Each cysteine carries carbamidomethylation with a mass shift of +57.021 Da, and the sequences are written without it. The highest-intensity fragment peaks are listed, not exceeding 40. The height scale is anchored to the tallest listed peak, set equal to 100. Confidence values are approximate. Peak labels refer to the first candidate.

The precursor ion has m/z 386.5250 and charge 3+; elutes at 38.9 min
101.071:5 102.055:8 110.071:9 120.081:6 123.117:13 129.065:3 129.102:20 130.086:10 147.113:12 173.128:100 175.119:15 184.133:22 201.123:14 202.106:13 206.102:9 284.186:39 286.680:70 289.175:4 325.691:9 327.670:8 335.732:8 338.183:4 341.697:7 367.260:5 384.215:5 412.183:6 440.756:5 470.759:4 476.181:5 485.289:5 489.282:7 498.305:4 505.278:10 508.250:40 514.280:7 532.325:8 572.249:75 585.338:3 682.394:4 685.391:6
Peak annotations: 147.11 y1 +K, 498.31 y4 +TIH, 585.34 y5 +S, 682.39 y6 +P, 341.70 y6^2+, 476.18 b4, 129.10 y1-H2O, 130.09 y1-NH3, 412.18 b4-CH4SO, 110.07 immonium H
Matches:
#1 M(ox)NVDPSTIHK (confidence 90%)
Formula: C48H80N14O17S
Monoisotopic mass: 1156.5547 Da
Share of listed intensity explained: 13%
Cleavages seen: 4 of 9
Measured neutral mass: 1156.553 Da
Order not fixed by the main ion series: M1-D4, T7-H9

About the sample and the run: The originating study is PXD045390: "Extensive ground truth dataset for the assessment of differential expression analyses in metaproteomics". Proteolysis was carried out with trypsin. Note that the data were acquired on Orbitrap Exploris 480 with HCD fragmentation.